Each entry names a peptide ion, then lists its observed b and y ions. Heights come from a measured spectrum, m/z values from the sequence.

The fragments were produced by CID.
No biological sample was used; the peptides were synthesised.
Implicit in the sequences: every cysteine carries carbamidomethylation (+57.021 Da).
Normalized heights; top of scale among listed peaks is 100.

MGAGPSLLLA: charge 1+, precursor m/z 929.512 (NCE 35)
1. 316.223, 11 y3
2. 317.128, 3 b4
3. 414.181, 89 b5
4. 429.307, 2 y4
5. 501.213, 2 b6
6. 516.339, 6 y5
7. 613.392, 13 y6
8. 614.297, 10 b7
9. 670.413, 4 y7
10. 727.381, 5 b8
11. 741.451, 4 y8
12. 798.472, 1 y9
13. 840.465, 100 b9

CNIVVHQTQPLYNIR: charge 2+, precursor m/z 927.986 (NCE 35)
1. 275.081, 4 b2
2. 288.203, 1 y2
3. 388.165, 19 b3
4. 402.246, 5 y3
5. 426.213, 1 b7++
6. 452.256, 1 y7++
7. 487.233, 11 b4
8. 502.780, 1 y8++
9. 565.309, 7 y4
10. 586.302, 7 b5
11. 589.293, 1 b10++
12. 635.339, 12 y10++
13. 678.393, 6 y5
14. 723.361, 19 b6
15. 727.366, 2 b12++
16. 734.407, 8 y12++
17. 775.446, 64 y6
18. 784.388, 2 b13++
19. 790.949, 6 y13++
20. 840.930, 2 b14++
21. 847.970, 2 y14++
22. 851.419, 24 b7
23. 903.505, 18 y7
24. 952.467, 9 b8
25. 1004.552, 45 y8
26. 1080.526, 29 b9
27. 1132.611, 49 y9
28. 1177.578, 1 b10
29. 1269.670, 100 y10
30. 1290.662, 7 b11
31. 1368.738, 43 y11
32. 1453.726, 9 b12
33. 1467.807, 12 y12
34. 1567.769, 2 b13
35. 1580.891, 1 y13
36. 1680.853, 5 b14

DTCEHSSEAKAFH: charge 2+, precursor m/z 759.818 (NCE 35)
1. 217.082, 1 b2
2. 303.145, 15 y2
3. 374.182, 18 y3
4. 377.113, 2 b3
5. 409.143, 1 b7++
6. 473.664, 1 b8++
7. 502.277, 15 y4
8. 506.155, 6 b4
9. 507.244, 11 y9++
10. 509.183, 1 b9++
11. 571.765, 4 y10++
12. 573.230, 32 b10++
13. 573.314, 32 y5
14. 608.749, 14 b11++
15. 643.214, 36 b5
16. 651.780, 23 y11++
17. 682.283, 23 b12++
18. 702.304, 100 y12++
19. 702.357, 100 y6
20. 730.246, 26 b6
21. 789.389, 26 y7
22. 817.278, 4 b7
23. 876.421, 54 y8
24. 946.321, 27 b8
25. 1013.480, 38 y9
26. 1017.358, 31 b9
27. 1142.522, 9 y10
28. 1145.453, 29 b10
29. 1216.490, 11 b11
30. 1302.553, 2 y11
31. 1363.558, 93 b12

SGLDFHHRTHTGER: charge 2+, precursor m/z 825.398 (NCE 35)
1. 258.145, 1 b3
2. 304.162, 1 y2
3. 361.183, 1 y3
4. 373.172, 1 b4
5. 428.723, 1 y7++
6. 462.231, 1 y4
7. 497.252, 2 y8++
8. 520.240, 1 b5
9. 526.257, 1 b9++
10. 565.782, 2 y9++
11. 594.786, 1 b10++
12. 599.290, 4 y5
13. 639.316, 100 y10++
14. 645.310, 1 b11++
15. 657.299, 4 b6
16. 673.821, 1 b12++
17. 696.829, 3 y11++
18. 700.337, 8 y6
19. 738.342, 4 b13++
20. 753.371, 1 y12++
21. 781.882, 2 y13++
22. 794.358, 11 b7
23. 856.438, 1 y7
24. 950.459, 3 b8
25. 993.497, 1 y8
26. 1051.507, 1 b9
27. 1130.556, 1 y9
28. 1188.566, 2 b10
29. 1277.625, 1 y10
30. 1289.613, 1 b11
31. 1346.635, 1 b12
32. 1392.652, 1 y11
33. 1475.677, 9 b13

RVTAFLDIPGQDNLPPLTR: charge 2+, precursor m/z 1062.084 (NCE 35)
1. 357.224, 1 b3
2. 389.251, 1 y3
3. 428.262, 1 b4
4. 486.303, 1 y4
5. 507.293, 1 b9++
6. 527.288, 1 y9++
7. 575.330, 1 b5
8. 583.356, 6 y5
9. 604.325, 1 y11++
10. 657.346, 1 b12++
11. 688.414, 2 b6
12. 696.440, 4 y6
13. 714.367, 1 b13++
14. 718.381, 1 y13++
15. 770.910, 1 b14++
16. 774.923, 2 y14++
17. 803.441, 100 b7
18. 810.483, 41 y7
19. 848.457, 2 y15++
20. 867.962, 1 b16++
21. 916.525, 11 b8
22. 924.504, 1 b17++
23. 925.510, 3 y8
24. 934.499, 2 y17++
25. 1013.578, 2 b9
26. 1053.569, 13 y9
27. 1070.599, 1 b10
28. 1110.590, 10 y10
29. 1198.658, 2 b11
30. 1207.643, 16 y11
31. 1313.685, 35 b12
32. 1320.727, 86 y12
33. 1427.728, 3 b13
34. 1435.754, 3 y13
35. 1540.812, 10 b14
36. 1548.838, 2 y14
37. 1637.865, 1 b15
38. 1695.906, 1 y15
39. 1848.001, 1 b17
40. 1867.991, 1 y17
41. 1949.049, 3 b18
42. 1967.060, 2 y18

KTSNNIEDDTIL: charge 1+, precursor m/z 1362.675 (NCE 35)
1. 431.225, 1 b4
2. 461.261, 1 y4
3. 545.268, 1 b5
4. 576.288, 1 y5
5. 658.352, 8 b6
6. 705.330, 1 y6
7. 787.394, 11 b7
8. 818.414, 1 y7
9. 902.421, 34 b8
10. 932.457, 1 y8
11. 1017.448, 42 b9
12. 1046.500, 1 y9
13. 1118.496, 17 b10
14. 1133.532, 1 y10
15. 1231.580, 100 b11
16. 1234.580, 1 y11

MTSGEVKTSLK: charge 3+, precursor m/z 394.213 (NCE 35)
1. 147.113, 1 y1
2. 174.118, 1 y3++
3. 224.642, 1 y4++
4. 233.095, 10 b2
5. 260.197, 1 y2
6. 288.689, 1 y5++
7. 320.127, 1 b3
8. 338.224, 22 y6++
9. 347.229, 1 y3
10. 367.181, 1 b7++
11. 377.149, 1 b4
12. 431.256, 4 y8++
13. 448.277, 2 y4
14. 461.221, 1 b9++
15. 474.772, 100 y9++
16. 506.192, 4 b5
17. 525.295, 91 y10++
18. 576.372, 1 y5
19. 605.260, 1 b6
20. 675.440, 1 y6
21. 733.355, 1 b7
22. 804.483, 1 y7
23. 834.403, 1 b8
24. 861.504, 1 y8
25. 921.435, 1 b9
26. 948.536, 1 y9

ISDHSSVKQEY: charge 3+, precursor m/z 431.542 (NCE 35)
1. 182.081, 8 y1
2. 201.123, 3 b2
3. 227.108, 1 b4++
4. 270.624, 1 b5++
5. 284.142, 1 y4++
6. 311.124, 1 y2
7. 314.140, 1 b6++
8. 316.150, 1 b3
9. 333.676, 1 y5++
10. 363.674, 1 b7++
11. 377.193, 1 y6++
12. 420.709, 2 y7++
13. 427.722, 1 b8++
14. 439.182, 1 y3
15. 453.209, 2 b4
16. 489.238, 3 y8++
17. 491.751, 2 b9++
18. 540.241, 1 b5
19. 546.751, 13 y9++
20. 556.273, 19 b10++
21. 567.277, 5 y4
22. 590.267, 100 y10++
23. 627.273, 1 b6
24. 666.346, 1 y5
25. 726.342, 1 b7
26. 753.378, 1 y6
27. 840.410, 1 y7
28. 854.437, 1 b8
29. 982.495, 1 b9

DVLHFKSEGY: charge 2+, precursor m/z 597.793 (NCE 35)
1. 182.081, 4 y1
2. 215.103, 12 b2
3. 239.103, 8 y2
4. 292.140, 1 y5++
5. 328.187, 4 b3
6. 368.145, 1 y3
7. 414.224, 2 b7++
8. 434.203, 98 y7++
9. 455.177, 5 y4
10. 465.246, 36 b4
11. 478.745, 16 b8++
12. 490.745, 100 y8++
13. 507.256, 12 b9++
14. 540.280, 26 y9++
15. 583.272, 22 y5
16. 612.314, 19 b5
17. 730.341, 79 y6
18. 740.409, 10 b6
19. 827.441, 2 b7
20. 867.400, 61 y7
21. 956.484, 12 b8
22. 980.484, 13 y8
23. 1013.505, 4 b9

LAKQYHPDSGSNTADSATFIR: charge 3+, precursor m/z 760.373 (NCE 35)
1. 221.145, 1 b4++
2. 288.203, 3 y2
3. 313.223, 2 b3
4. 371.206, 4 b6++
5. 405.211, 1 y7++
6. 435.271, 9 y3
7. 440.730, 6 y8++
8. 441.282, 9 b4
9. 477.246, 21 b8++
10. 491.254, 1 y9++
11. 520.762, 4 b9++
12. 536.319, 22 y4
13. 548.275, 3 y10++
14. 549.272, 4 b10++
15. 592.788, 5 b11++
16. 604.345, 14 b5
17. 607.356, 18 y5
18. 649.810, 34 b12++
19. 663.818, 6 y13++
20. 694.388, 58 y6
21. 700.334, 35 b13++
22. 735.852, 54 b14++
23. 741.404, 100 b6
24. 769.858, 61 y15++
25. 793.366, 43 b15++
26. 809.415, 86 y7
27. 836.882, 10 b16++
28. 838.387, 16 y16++
29. 838.457, 16 b7
30. 872.400, 12 b17++
31. 880.452, 63 y8
32. 919.919, 8 y17++
33. 922.924, 4 b18++
34. 953.484, 8 b8
35. 981.500, 31 y9
36. 983.948, 14 y18++
37. 996.458, 4 b19++
38. 1040.516, 4 b9
39. 1047.996, 21 y19++
40. 1053.000, 13 b20++
41. 1095.543, 8 y10
42. 1097.537, 4 b10
43. 1182.575, 6 y11
44. 1184.569, 4 b11
45. 1239.596, 5 y12
46. 1298.612, 2 b12
47. 1326.628, 13 y13
48. 1399.660, 1 b13
49. 1441.655, 3 y14
50. 1470.697, 1 b14
51. 1538.708, 3 y15

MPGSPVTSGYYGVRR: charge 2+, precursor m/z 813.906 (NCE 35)
1. 229.101, 1 b2
2. 286.122, 2 b3
3. 331.220, 1 y2
4. 373.154, 6 b4
5. 430.288, 1 y3
6. 435.733, 1 y7++
7. 470.207, 3 b5
8. 479.249, 1 y8++
9. 487.310, 1 y4
10. 529.773, 2 y9++
11. 569.275, 2 b6
12. 579.307, 2 y10++
13. 627.833, 23 y11++
14. 650.373, 4 y5
15. 670.323, 3 b7
16. 671.349, 18 y12++
17. 699.860, 100 y13++
18. 726.851, 6 b14++
19. 748.386, 22 y14++
20. 757.355, 3 b8
21. 870.458, 3 y7
22. 957.490, 5 y8
23. 977.440, 1 b10
24. 1058.538, 3 y9
25. 1140.503, 2 b11
26. 1157.606, 1 y10
27. 1197.525, 1 b12
28. 1254.659, 4 y11
29. 1296.593, 1 b13
30. 1341.691, 1 y12
31. 1398.712, 1 y13
32. 1452.694, 13 b14

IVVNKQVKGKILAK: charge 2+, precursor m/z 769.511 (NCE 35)
1. 218.150, 1 y2
2. 312.228, 4 b3
3. 331.234, 8 y3
4. 379.268, 1 y7++
5. 426.271, 3 b4
6. 428.803, 1 y8++
7. 444.318, 7 y4
8. 455.298, 3 b8++
9. 547.856, 7 b10++
10. 554.366, 10 b5
11. 572.413, 6 y5
12. 604.398, 11 b11++
13. 613.901, 27 y11++
14. 629.434, 26 y6
15. 660.940, 25 b12++
16. 663.435, 38 y12++
17. 682.425, 19 b6
18. 696.458, 100 b13++
19. 712.969, 9 y13++
20. 757.529, 15 y7
21. 781.493, 14 b7
22. 856.598, 14 y8
23. 909.588, 9 b8
24. 966.609, 12 b9
25. 984.656, 22 y9
26. 1094.704, 8 b10
27. 1112.751, 9 y10
28. 1207.788, 14 b11
29. 1226.794, 7 y11
30. 1320.873, 14 b12
31. 1325.863, 6 y12
32. 1391.910, 7 b13